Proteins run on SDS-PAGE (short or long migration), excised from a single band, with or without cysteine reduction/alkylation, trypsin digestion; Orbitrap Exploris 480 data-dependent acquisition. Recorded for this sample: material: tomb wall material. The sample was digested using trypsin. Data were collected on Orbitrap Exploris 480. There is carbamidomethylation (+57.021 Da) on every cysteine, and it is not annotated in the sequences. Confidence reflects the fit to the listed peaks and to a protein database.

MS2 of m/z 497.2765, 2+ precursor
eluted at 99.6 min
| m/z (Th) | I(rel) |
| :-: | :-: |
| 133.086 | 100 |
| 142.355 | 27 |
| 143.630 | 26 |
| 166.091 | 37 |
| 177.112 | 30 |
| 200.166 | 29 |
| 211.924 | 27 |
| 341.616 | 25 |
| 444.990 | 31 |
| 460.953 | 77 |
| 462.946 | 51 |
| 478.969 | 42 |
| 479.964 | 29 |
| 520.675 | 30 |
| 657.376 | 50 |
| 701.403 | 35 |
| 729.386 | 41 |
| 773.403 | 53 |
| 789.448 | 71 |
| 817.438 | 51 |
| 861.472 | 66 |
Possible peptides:
1. FGINLMLVS [0.60]
2. something else [0.40]
Neutral mass: 992.538 Da
Peaks accounted for:
b7: 789.45